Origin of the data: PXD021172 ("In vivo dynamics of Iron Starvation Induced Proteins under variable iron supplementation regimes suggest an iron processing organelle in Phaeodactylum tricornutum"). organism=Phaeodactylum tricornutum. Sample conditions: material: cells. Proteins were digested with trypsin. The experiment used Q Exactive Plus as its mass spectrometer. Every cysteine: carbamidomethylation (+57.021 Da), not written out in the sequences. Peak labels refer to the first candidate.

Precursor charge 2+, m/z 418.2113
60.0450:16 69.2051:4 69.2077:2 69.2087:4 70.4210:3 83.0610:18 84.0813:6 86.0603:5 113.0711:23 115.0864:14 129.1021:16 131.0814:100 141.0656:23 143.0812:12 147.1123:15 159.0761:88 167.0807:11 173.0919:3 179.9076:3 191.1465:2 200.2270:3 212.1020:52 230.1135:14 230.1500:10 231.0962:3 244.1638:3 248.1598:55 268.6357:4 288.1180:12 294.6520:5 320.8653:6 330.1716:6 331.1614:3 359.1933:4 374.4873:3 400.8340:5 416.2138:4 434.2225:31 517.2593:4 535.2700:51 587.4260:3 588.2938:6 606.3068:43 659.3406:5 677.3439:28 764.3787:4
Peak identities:
| m/z | ion |
|---|---|
| 147.1123 | y1 |
| 248.1598 | y2 |
| 434.2225 | y4 |
| 535.2700 | y5 |
| 606.3068 | y6 |
| 677.3439 | y7 |
| 764.3787 | y8 |
| 159.0761 | b2 |
| 230.1135 | b3 |
| 129.1021 | y1-H2O |
| 230.1500 | y2-H2O |
| 359.1933 | y3-H2O |
| 416.2138 | y4-H2O |
| 517.2593 | y5-H2O |
| 588.2938 | y6-H2O |
| 294.6520 | y6-H2O 2+ |
| 330.1716 | y7-H2O 2+ |
| 141.0656 | b2-H2O |
| 212.1020 | b3-H2O |
| 131.0814 | a2 |
| 115.0864 | int. AA-CO |
| 143.0812 | int. AA |
| 173.0919 | int. AT |
| 231.0962 | int. ET |
| 288.1180 | int. TGE |
| 331.1614 | int. SAAT |
| 60.0450 | immonium S |
| 84.0813 | immonium K-NH3 |
ID: ASAATGETK
Match confidence: high
Modified residues: none
Formula: C33H58N10O15
Calculated mass: 834.4083 Da
Mass error: -0.3 ppm
Intensity explained: 86%
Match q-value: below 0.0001
Taxon: Phaeodactylum tricornutum
Stretches of unproven order: G6-E7